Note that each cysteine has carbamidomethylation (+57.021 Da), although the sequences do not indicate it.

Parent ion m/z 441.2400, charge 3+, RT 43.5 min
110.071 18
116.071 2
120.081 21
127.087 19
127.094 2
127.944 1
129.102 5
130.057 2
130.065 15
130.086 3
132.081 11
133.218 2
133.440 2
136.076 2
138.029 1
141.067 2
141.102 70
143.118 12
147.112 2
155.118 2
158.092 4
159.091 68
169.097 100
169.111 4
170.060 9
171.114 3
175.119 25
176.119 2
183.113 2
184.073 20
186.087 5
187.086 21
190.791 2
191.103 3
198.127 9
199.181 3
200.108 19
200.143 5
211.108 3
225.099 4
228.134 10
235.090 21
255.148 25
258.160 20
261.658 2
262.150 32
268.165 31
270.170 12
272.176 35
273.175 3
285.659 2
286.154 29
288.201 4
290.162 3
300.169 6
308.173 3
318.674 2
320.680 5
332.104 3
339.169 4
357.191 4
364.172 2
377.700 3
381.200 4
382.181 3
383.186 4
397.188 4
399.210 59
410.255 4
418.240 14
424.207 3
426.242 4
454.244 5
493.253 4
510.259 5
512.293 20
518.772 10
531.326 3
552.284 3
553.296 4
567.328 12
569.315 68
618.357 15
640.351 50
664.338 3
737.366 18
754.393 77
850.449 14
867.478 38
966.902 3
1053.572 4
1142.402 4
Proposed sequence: PAVWLNAGIHSR at M+1 (prob. 90%)
Mods: none
Chemical formula: C60H93N19O15
Calculated monoisotopic mass: 1319.7099 Da
Share of listed intensity explained: 73%
Species: Homo sapiens
Stretches of unproven order: P1-A2
Peaks accounted for: immonium H = 110.071; a2 = 141.102; int(AV-CO) = 143.118; y1-NH3 = 158.092; immonium W = 159.091; b2 = 169.097; int(AV) = 171.114; y1 = 175.119; int(NA) = 186.087; y3-H2O++ = 191.103; y3++ = 200.108; int(HS) = 225.099; int(LN) = 228.134; int(VW-CO) = 258.160; y2 = 262.150; b3 = 268.165; int(WL-CO) = 272.176; int(VW) = 286.154; int(WL) = 300.169; int(GIH) = 308.173; y6++ = 320.680; int(AVW) = 357.191; y7++ = 377.700; y3-H2O = 381.200; y3-NH3 = 382.181; y3 = 399.210; b4 = 454.244; y4 = 512.293; y9-NH3++ = 518.772; y5-NH3 = 552.284; b5 = 567.328; y5 = 569.315; y6 = 640.351; b6-NH3 = 664.338; y7-NH3 = 737.366; y7 = 754.393; y8-NH3 = 850.449; y8 = 867.478

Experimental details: Species: Homo sapiens. The protease used was trypsin. The experiment used HCD for fragmentation.